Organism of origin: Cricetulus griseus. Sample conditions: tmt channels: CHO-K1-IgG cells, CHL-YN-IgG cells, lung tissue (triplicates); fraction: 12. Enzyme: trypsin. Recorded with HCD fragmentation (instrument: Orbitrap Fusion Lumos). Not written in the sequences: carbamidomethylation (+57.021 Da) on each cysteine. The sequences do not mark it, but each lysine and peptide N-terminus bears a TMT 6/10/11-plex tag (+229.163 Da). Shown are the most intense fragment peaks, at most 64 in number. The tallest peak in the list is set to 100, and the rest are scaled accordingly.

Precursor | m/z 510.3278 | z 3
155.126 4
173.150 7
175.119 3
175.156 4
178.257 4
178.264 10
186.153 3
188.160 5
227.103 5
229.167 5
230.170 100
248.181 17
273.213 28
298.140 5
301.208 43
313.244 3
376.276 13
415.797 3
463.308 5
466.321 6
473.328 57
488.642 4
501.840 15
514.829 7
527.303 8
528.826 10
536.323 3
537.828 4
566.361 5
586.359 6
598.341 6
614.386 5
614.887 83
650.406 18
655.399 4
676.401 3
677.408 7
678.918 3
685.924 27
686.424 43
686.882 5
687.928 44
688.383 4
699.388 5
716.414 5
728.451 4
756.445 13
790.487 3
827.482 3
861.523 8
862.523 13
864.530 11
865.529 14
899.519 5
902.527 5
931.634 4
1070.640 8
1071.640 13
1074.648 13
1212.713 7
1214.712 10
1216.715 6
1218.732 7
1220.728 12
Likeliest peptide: APEATKPK, 0.99
PTMs: only the fixed ones | Monoisotopic mass: 1527.9593 Da | Intensity explained: 50% | Bond coverage: 7 of 7 | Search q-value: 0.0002 | Precursor neutral mass: 1527.962 Da | Residues the ladder does not order: none
What each peak is: cleaved tag at 230.170, y_7++ at 614.887, y_2 at 473.328, b_1 at 301.208, a_1 at 273.213, y_5++ at 501.840, y_1 at 376.276, int(PEATK) at 756.445, b_6++ at 528.826, b_3 at 527.303, b_4 at 598.341, y_4++ at 466.321, y_6++ at 566.361, int(PEA) at 298.140, b_5 at 699.388, y_4 at 931.634, y_3++ at 415.797